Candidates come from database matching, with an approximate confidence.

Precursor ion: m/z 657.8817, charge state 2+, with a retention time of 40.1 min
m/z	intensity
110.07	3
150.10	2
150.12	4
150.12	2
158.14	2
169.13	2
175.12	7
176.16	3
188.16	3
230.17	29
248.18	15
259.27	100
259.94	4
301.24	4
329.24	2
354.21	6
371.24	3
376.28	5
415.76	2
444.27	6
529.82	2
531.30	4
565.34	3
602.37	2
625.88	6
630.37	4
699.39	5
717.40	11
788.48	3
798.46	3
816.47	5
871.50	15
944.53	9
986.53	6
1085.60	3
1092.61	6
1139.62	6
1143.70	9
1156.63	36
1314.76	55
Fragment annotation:
y1	175.12
whole tag	230.17
a1	301.24
b1	329.24
y3-NH3	354.21
y3	371.24
b2	444.27
b3	531.30
a4	602.37
b4	630.37
b5-H2O	699.39
b5	717.40
a6	788.48
b6-H2O	798.46
b6	816.47
y8	871.50
b7	944.53
y9	986.53
p	1314.76
Putative peptide: (tmt)-VDSVSVQPVR, probability 99%
Elemental formula: C54[13C]4H100N15[15N]O18; Calculated mass: 1313.7506 Da; Matched intensity: 45%; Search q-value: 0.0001

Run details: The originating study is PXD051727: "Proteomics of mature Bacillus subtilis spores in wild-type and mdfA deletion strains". Sample organism: Bacillus subtilis PY79. Sample conditions: strain: PY79; material: mature spores; extract: high pH reversed-phase peptide fraction; fraction: 6. Proteolysis: trypsin. MS instrument: Orbitrap Fusion.